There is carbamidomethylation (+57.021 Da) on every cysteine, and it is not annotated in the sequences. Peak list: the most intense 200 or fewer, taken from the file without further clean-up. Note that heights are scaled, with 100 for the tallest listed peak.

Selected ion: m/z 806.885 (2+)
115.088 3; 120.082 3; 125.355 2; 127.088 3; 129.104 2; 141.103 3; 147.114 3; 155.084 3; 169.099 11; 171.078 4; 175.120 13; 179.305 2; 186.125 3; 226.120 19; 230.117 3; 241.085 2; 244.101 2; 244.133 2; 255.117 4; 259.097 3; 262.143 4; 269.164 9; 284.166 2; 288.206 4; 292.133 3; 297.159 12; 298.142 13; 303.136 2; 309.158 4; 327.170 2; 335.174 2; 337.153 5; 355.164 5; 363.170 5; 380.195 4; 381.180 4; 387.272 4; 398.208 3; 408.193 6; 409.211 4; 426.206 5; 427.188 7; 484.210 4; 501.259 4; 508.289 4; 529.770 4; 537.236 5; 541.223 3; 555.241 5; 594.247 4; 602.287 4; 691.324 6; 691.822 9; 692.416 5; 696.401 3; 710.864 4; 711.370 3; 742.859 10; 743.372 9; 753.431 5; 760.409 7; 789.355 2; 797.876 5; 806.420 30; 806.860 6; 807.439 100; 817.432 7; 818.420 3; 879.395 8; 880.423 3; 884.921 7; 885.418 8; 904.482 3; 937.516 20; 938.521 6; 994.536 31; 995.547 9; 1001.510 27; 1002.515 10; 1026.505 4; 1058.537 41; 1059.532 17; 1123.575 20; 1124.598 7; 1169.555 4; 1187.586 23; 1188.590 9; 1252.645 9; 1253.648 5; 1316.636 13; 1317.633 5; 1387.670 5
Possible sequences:
1. AGPAEEGPSGPM(+15.99)EVLR	99%
Modified residues: oxidation on M12 | Chemical formula: C67H109N19O25S | Bonds covered: 11 of 15 | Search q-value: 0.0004 | From protein: Protein FAM83H (FAM83H, Q6ZRV2) | Precursor neutral mass: 1611.755 Da | Residues the ladder does not order: A1-G2, P8-S9, P11-E13
Fragment assignments:
m/z 1058.54: y10
m/z 994.54: y10-CH4SO
m/z 1001.51: y9
m/z 1187.59: y11
m/z 937.52: y9-CH4SO
m/z 226.12: b3
m/z 1059.53: y10 isotope
m/z 175.12: y1
m/z 298.14: int PAE
m/z 1316.64: y12
m/z 297.16: b4
m/z 169.10: int PA
m/z 742.86: y14++
m/z 1002.52: y9 isotope
m/z 995.55: y10-CH4SO isotope
m/z 743.37: y6-NH3
m/z 269.16: a4
m/z 1188.59: y11 isotope
m/z 427.19: int PAEE
m/z 817.43: y7
m/z 760.41: y6
m/z 938.52: y9-CH4SO isotope
m/z 408.19: b5-H2O
m/z 691.32: b8-H2O
m/z 537.24: b6-H2O
m/z 426.21: b5
m/z 555.24: b6
m/z 1317.63: y12 isotope
m/z 797.88: parent-H2O++
m/z 753.43: y7-CH4SO
m/z 355.16: int GPAE
m/z 1387.67: y13
m/z 710.86: y14-CH4SO++
m/z 1169.56: y11-H2O
m/z 288.21: y2
m/z 529.77: y10++
m/z 594.25: b7-H2O
m/z 387.27: y3
m/z 484.21: int PAEEG
m/z 501.26: y9++
m/z 398.21: a5
m/z 141.10: int PA-CO
m/z 155.08: int GP
m/z 711.37: y14-CH4SO++ isotope
m/z 127.09: int GP-CO
m/z 259.10: int EE
m/z 241.09: int EE-H2O

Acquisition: Material from Homo sapiens was analysed. Conditions of this sample: strain: LNCaP; material: cells; health: prostate cancer; genotype: overexpression of 3xFlag-VSTM2L; treatment: anti-Flag pull-down of VSTM2L; extract: anti-Flag immunoprecipitate, gel bands. The sample was digested using trypsin. Instrument = Q Exactive HF; fragmentation = HCD.